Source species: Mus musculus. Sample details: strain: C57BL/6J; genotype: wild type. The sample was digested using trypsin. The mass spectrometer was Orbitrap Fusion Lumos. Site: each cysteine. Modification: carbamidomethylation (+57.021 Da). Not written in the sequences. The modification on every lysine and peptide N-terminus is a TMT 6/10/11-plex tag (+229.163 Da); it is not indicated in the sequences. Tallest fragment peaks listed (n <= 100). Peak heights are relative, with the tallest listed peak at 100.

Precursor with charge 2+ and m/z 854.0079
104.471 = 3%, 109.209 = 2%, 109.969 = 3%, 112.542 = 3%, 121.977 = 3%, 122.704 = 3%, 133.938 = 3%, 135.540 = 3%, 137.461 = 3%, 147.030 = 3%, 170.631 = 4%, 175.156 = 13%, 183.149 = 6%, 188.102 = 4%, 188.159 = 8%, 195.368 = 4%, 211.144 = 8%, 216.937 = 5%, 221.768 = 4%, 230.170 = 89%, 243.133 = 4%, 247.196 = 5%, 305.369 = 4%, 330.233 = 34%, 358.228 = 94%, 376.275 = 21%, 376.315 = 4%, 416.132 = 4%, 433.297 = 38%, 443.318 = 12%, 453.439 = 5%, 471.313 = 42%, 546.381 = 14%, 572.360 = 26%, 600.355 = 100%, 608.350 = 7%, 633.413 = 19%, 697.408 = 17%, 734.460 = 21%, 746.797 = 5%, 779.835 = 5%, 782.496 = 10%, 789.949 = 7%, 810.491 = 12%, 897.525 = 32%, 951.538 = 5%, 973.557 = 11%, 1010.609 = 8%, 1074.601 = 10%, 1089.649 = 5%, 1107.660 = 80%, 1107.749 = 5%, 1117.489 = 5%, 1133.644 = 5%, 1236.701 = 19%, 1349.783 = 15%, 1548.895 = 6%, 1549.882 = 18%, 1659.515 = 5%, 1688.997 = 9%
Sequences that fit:
1) QLEPIYTSLGK 0.99
Modifications: only the fixed ones
Elemental formula: C73[13C]8H133N15[15N]2O22
Precursor mass error: -0.5 ppm
Explained intensity: 81%
Cleavages seen: 10 of 10
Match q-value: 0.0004
From protein: Protein disulfide-isomerase A4 (Pdia4, P08003)
Residues: 553-563
Measured neutral mass: 1706.001 Da
Residues the ladder does not order: none
Assignments: 183.149 -> int(PI-CO) | 211.144 -> int(PI) | 230.170 -> whole tag | 243.133 -> int(LE) | 330.233 -> a1 | 358.228 -> b1 | 376.275 -> y1 | 433.297 -> y2 | 443.318 -> a2 | 471.313 -> b2 | 546.381 -> y3 | 572.360 -> a3 | 600.355 -> b3 | 633.413 -> y4 | 697.408 -> b4 | 734.460 -> y5 | 782.496 -> a5 | 810.491 -> b5 | 897.525 -> y6 | 973.557 -> b6 | 1010.609 -> y7 | 1074.601 -> b7 | 1089.649 -> y8-H2O | 1107.660 -> y8 | 1236.701 -> y9 | 1349.783 -> y10